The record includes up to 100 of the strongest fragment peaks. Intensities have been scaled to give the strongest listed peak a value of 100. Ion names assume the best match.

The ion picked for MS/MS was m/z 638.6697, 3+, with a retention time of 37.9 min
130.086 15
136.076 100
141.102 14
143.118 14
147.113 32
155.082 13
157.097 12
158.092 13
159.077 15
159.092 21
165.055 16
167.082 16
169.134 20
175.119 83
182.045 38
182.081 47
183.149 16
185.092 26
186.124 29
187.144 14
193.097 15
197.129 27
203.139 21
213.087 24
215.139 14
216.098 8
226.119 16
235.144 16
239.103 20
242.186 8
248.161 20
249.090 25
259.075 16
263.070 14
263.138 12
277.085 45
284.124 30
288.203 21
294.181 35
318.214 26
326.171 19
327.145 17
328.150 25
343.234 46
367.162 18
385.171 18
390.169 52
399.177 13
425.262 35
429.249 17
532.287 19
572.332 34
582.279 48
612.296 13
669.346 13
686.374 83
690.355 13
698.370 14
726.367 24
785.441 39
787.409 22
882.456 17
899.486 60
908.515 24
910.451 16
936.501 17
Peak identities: 158.092 -> y1-NH3, 175.119 -> y1, 213.087 -> b2-CH4SO, 249.090 -> a2, 259.075 -> b2-H2O, 277.085 -> b2, 284.124 -> int. PGE, 288.203 -> y2, 326.171 -> b3-CH4SO, 385.171 -> int. PGET, 390.169 -> b3, 399.177 -> int. NFH, 425.262 -> y3, 572.332 -> y4, 612.296 -> int. PGETLN, 669.346 -> y5-NH3, 686.374 -> y5, 690.355 -> y12-NH3 2+, 785.441 -> y6, 882.456 -> y7-NH3, 899.486 -> y7
Candidate peptides:
1. M[Oxidation]ELKPGETLNVNFHLR | 0.99
Calculated monoisotopic mass: 1912.9829 Da | Error: +2.3 ppm | Bond coverage: 9 of 15 | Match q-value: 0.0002 | Protein's organism: Equus caballus | Stretches of unproven order: M1-E2, K4-L9

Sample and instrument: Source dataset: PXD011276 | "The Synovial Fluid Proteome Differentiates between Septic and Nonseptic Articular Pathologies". Taxonomy: Equus caballus. The digesting enzyme was trypsin. Mass spectrometer: Q Exactive.